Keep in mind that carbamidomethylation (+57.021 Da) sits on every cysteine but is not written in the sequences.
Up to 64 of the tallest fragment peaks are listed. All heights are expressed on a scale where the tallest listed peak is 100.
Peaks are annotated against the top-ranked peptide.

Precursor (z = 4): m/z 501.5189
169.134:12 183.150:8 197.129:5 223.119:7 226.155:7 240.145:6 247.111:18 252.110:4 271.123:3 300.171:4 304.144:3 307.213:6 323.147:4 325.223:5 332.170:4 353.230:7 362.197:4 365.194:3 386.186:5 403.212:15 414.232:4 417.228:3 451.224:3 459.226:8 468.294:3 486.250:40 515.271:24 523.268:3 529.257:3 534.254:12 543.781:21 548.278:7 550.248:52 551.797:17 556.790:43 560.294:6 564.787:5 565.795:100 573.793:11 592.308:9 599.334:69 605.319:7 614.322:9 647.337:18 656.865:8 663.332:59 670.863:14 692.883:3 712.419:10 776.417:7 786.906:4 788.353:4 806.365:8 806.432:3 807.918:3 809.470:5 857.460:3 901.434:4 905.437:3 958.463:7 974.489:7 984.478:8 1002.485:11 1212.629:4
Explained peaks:
* 247.11 = y2 +PM
* 403.21 = y3 +R
* 550.25 = y4 +M[+15.9949]
* 663.33 = y5 +L
* 332.17 = y5^2
* 776.42 = y6 +L
* 226.16 = b2 +KP
* 325.22 = b3 +V
* 414.23 = b7^2
* 515.27 = b9^2 +MA
* 565.80 = b10^2 +T
* 614.32 = b11^2 +P
* 670.86 = b12^2 +L
* 386.19 = y3-17
* 486.25 = y4-64
* 599.33 = y5-64
* 300.17 = y5-64^2
* 712.42 = y6-64
* 809.47 = y7-64
* 307.21 = b3-18
* 556.79 = b10-18^2
* 605.32 = b11-18^2
* 169.13 = internal-PV-28
* 197.13 = internal-PV
* 304.14 = internal-M[+15.9949]R
* 417.23 = internal-LM[+15.9949]R
Ranking:
  KPVSQMRMATPLLM[+15.9949]RPM, firm, 99%
PTMs: oxidation on M14
Molecular formula: C85H151N25O22S4
Monoisotopic mass: 2002.0348 Da
Mass error: +5.8 ppm
Explained intensity: 68%
Source protein: H-2 class II histocompatibility antigen gamma chain (Cd74, P04441)
Residues: 85-101
Organism: Mus musculus
Precursor neutral mass: 2002.046 Da
Stretches of unproven order: K1-P2, S4-R7, M8-A9, P16-M17

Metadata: MHC-II (I-Ab) complexes were immunoprecipitated with Y-3P antibody, acid-eluted and cleaned by SCX and C18 solid-phase extraction. Bacterial pellets were lysed in SDC and digested with Lys-C/trypsin. Nano-LC C18 reversed phase with positive-mode HCD DDA on a Q Exactive. No digest: the peptides were measured without adding a protease. What were the spectra measured on? Q Exactive.